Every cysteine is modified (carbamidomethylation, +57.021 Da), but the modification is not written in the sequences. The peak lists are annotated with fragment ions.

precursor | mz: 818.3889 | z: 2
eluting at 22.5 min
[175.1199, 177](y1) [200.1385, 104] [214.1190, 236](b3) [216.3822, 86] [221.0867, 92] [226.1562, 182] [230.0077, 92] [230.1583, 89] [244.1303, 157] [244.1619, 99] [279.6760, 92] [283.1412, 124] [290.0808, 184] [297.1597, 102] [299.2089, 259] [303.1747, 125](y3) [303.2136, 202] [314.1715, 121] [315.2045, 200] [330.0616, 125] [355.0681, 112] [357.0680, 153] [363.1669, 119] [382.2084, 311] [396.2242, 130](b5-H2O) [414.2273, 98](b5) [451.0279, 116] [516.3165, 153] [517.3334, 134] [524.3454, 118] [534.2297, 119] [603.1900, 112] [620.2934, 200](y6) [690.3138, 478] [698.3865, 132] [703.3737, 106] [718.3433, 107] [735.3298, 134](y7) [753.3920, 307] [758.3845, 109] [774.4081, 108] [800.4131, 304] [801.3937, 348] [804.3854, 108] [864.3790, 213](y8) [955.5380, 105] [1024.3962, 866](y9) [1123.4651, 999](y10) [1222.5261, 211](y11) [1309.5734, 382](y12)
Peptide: VGGLSVVCEDSETAGR
P(correct): 99%
Molecular formula: C65H110N20O27S; Bond coverage: 10 of 15; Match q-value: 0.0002; Neutral mass: 1634.763 Da

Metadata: The digest was prepared with trypsin. The instrument was Orbitrap Exploris 240, and the fragmentation method was HCD.